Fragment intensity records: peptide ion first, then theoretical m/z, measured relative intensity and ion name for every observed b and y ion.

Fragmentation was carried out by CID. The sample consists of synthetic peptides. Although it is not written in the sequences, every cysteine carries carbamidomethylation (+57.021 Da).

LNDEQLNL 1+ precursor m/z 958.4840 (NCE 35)
343.16 3 b3
359.23 7 y3
472.20 5 b4
487.29 19 y4
600.26 58 b5
616.33 3 y5
713.35 100 b6
731.36 7 y6
827.39 94 b7
845.40 9 y7

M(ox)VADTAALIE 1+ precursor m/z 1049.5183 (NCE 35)
433.18 2 b4
534.22 3 b5
605.26 3 b6
617.35 2 y6
676.30 8 b7
732.38 2 y7
789.38 41 b8
803.41 3 y8
902.47 100 b9

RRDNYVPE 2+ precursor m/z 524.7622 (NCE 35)
245.11 67 y2
271.64 9 b4++
313.21 8 b2
344.18 6 y3
353.17 36 b5++
402.71 100 b6++
428.24 13 b3
446.71 1 y7++
451.24 20 b7++
507.24 9 y4
542.28 2 b4
705.34 4 b5
804.41 21 b6

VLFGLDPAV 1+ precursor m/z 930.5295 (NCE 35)
286.18 6 y3
360.23 3 b3
401.20 8 y4
417.25 4 b4
514.29 3 y5
530.33 14 b5
571.31 6 y6
645.36 100 b6
718.38 36 y7
742.41 2 b7
813.45 39 b8
831.46 2 y8

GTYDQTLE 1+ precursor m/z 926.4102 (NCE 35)
437.17 6 b4
490.25 9 y4
565.23 19 b5
605.28 6 y5
666.27 30 b6
768.34 11 y6
779.36 100 b7